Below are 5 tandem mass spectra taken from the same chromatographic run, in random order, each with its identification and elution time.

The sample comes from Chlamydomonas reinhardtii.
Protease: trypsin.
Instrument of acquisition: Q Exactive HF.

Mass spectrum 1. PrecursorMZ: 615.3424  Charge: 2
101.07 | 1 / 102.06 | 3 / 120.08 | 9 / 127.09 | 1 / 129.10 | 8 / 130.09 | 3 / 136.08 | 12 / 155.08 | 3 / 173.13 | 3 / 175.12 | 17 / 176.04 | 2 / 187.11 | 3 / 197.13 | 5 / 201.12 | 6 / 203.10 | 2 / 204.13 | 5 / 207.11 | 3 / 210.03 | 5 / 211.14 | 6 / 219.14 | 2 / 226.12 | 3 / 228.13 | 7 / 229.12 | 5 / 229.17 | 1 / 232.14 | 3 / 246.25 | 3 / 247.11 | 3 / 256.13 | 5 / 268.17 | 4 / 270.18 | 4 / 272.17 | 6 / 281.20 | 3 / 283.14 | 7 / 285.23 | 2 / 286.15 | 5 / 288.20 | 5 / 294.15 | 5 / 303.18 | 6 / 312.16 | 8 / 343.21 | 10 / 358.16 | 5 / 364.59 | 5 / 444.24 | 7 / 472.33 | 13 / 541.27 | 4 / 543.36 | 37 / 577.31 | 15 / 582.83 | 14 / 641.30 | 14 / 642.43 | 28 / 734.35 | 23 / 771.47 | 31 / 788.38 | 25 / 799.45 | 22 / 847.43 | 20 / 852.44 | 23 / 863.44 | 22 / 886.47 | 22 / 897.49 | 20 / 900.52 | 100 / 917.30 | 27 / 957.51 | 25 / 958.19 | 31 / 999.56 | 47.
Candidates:
  ETVEEVAVVVR | 98%
Explained peaks: 175.12 y1+, 472.33 y4+, 543.36 y5+, 642.43 y6+, 771.47 y7+, 900.52 y8+, 312.16 b3-H2O+, 102.06 a1+, 203.10 a2+, 270.18 int. VAV, 358.16 int. VEE
RT: 29.7 min

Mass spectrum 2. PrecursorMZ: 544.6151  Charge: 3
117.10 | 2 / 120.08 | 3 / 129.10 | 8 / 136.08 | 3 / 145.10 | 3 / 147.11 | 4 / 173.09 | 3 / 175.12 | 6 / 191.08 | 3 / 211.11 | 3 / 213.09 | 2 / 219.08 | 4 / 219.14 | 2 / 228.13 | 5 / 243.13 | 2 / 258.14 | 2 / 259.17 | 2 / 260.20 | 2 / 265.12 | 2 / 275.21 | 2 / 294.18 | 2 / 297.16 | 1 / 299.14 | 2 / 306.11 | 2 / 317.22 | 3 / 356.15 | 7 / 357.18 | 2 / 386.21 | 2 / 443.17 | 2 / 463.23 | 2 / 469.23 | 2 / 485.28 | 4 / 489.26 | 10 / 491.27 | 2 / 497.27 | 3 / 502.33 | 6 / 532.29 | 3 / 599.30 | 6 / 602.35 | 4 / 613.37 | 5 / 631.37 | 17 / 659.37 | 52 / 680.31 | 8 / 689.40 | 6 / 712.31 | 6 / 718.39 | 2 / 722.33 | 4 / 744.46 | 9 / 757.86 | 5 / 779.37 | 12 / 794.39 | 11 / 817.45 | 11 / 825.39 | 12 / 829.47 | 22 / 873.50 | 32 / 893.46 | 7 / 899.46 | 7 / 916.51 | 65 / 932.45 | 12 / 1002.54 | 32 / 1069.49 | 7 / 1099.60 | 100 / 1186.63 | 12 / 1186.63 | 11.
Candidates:
  VQSMSPEEIENLKK | 99%
Explained peaks: 147.11 y1+, 275.21 y2+, 502.33 y4+, 631.37 y5+, 744.46 y6+, 873.50 y7+, 1002.54 y8+, 1099.60 y9+, 1186.63 y10+, 228.13 b2+, 129.10 y1-H2O+, 613.37 y5-H2O+, 211.11 b2-NH3+, 297.16 b3-H2O+, 306.11 int. SMS, 357.18 int. IEN, 443.17 int. SPEE, 469.23 int. PEEI
RT: 21.8 min

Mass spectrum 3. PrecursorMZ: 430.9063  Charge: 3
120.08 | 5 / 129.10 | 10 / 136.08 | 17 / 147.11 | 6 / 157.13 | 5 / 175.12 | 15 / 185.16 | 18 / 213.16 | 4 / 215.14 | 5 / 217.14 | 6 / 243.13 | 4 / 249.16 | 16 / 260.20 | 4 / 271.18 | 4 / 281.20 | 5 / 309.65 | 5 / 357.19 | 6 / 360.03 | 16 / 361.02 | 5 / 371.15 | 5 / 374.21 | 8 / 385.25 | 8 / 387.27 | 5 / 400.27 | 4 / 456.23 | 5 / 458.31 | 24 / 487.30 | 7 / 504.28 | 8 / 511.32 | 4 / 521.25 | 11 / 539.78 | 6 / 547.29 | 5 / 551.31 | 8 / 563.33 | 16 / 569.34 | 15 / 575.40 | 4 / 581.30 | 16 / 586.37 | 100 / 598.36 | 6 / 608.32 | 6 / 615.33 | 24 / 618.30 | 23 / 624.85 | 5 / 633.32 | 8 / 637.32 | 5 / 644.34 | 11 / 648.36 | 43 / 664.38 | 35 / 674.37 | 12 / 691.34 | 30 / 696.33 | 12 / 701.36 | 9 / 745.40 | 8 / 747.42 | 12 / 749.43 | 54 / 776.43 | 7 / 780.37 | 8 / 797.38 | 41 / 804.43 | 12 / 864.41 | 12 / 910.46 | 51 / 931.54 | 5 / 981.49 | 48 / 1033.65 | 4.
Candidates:
  IVPALTDDRYK | 99%
Explained peaks: 147.11 y1+, 581.30 y4+, 696.33 y5+, 797.38 y6+, 910.46 y7+, 981.49 y8+, 539.78 y9++, 213.16 b2+, 129.10 y1-H2O+, 185.16 a2+, 136.08 immonium Y
Likely also present: LYQAVIR, 2+, precursor 431.76. Ions: 175.12 y1+, 387.27 y3+, 458.31 y4+, 586.37 y5+, 749.43 y6+
RT: 16.9 min

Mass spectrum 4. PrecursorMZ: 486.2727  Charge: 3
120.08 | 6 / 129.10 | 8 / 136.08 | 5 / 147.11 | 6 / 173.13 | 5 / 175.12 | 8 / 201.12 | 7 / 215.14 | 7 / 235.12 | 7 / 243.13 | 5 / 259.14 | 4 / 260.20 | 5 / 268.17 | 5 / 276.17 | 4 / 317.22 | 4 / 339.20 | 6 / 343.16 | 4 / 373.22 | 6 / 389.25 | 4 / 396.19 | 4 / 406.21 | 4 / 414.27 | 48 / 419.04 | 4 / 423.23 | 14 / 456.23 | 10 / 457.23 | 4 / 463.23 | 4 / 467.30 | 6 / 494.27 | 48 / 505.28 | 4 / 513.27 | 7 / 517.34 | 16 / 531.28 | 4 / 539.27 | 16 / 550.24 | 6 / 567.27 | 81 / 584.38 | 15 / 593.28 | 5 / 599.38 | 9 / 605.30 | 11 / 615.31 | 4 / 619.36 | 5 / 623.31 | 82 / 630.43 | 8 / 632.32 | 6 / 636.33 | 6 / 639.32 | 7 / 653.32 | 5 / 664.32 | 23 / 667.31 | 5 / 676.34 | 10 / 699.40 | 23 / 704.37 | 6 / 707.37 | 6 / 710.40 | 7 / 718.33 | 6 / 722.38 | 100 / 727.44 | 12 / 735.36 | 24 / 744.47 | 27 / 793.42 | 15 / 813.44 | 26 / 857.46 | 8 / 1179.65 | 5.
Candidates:
  VTATASINDVAPGIK | 99%
Explained peaks: 147.11 y1+, 260.20 y2+, 317.22 y3+, 414.27 y4+, 584.38 y6+, 699.40 y7+, 813.44 y8+, 201.12 b2+, 531.28 b6+, 129.10 y1-H2O+, 513.27 b6-H2O+, 173.13 a2+
RT: 27.5 min

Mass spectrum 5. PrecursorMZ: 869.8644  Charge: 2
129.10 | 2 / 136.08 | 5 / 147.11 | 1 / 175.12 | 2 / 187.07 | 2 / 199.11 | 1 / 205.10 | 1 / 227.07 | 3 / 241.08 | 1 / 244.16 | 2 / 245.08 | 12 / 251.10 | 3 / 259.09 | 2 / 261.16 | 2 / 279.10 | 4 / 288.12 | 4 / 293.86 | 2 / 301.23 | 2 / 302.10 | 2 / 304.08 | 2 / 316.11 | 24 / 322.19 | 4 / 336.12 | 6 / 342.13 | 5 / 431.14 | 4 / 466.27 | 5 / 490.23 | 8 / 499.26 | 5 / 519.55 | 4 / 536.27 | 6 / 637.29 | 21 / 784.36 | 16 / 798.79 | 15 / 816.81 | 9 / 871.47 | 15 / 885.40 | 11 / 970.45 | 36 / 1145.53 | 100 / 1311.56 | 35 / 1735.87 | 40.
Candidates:
  YDGEEPTYFFNDGGK | 99%
Explained peaks: 147.11 y1+, 261.16 y3+, 490.23 y5+, 637.29 y6+, 784.36 y7+, 1145.53 y10+, 279.10 b2+, 336.12 b3+, 129.10 y1-H2O+, 251.10 a2+, 302.10 int. DGE, 316.11 int. GEE, 136.08 immonium Y
RT: 43.6 min